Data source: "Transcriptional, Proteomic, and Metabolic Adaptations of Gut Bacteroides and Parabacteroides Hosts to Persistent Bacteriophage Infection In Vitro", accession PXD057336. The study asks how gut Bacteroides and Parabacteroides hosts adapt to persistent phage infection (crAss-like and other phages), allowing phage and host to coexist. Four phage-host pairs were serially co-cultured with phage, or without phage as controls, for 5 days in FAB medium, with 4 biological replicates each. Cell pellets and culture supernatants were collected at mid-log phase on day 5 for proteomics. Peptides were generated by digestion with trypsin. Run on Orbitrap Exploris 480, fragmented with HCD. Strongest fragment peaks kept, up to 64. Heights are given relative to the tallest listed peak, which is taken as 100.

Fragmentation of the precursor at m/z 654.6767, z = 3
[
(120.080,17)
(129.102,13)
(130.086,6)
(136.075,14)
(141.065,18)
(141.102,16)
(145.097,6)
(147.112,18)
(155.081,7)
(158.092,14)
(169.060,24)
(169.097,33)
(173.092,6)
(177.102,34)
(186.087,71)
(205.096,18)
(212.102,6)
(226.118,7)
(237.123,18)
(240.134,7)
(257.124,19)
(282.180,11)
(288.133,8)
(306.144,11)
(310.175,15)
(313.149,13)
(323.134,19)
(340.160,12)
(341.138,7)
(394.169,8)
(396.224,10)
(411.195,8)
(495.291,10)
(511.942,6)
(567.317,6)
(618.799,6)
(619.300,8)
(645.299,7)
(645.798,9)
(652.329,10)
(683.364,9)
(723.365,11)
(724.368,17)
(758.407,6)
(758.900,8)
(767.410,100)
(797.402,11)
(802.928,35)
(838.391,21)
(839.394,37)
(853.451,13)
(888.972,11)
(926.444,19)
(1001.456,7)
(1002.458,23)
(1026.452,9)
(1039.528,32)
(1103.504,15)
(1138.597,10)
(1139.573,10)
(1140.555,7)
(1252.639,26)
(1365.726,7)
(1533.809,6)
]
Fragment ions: y13++ 767.410, b2 186.087, y14++ 802.928, internal AP 169.097, y8 1039.528, y10 1252.639, b2-NH3 169.060, y7 926.444, b3 257.124, y1 147.112, internal AP-CO 141.102, y2 310.175, a2 158.092, immonium Y 136.075, y1-H2O 129.102, y15++ 853.451, b4-H2O 340.160, y16++ 888.972, internal PAI 282.180, y6 797.402, y9 1138.597, internal PAINV 495.291, internal PAIN 396.224, y11++ 683.364, y13-NH3++ 758.900, b5-H2O 411.195, y11 1365.726, internal APA 240.134, internal AT-H2O 155.081, y1-NH3 130.086, internal AT 173.092, y13 1533.809, y4 567.317, y13-H2O++ 758.407, internal AT-CO 145.097
Peptide matches: {"ANATAPAINVLETEKEYK": 0.99}
Modifications: none | Calculated monoisotopic mass: 1961.0106 Da | Precursor error: -1.2 ppm | Intensity explained: 61% | Bonds covered: 13 of 17 | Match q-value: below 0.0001 | Measured neutral mass: 1961.008 Da | Residues the ladder does not order: A1-N2, P6-A7, T13-E14, K15-E16
Looks chimeric with: GFTYDAGADYVK (2+, m/z 653.80): b2 205.096, b3 306.144, y6 652.329, y7 723.365, y8 838.391, y9 1001.456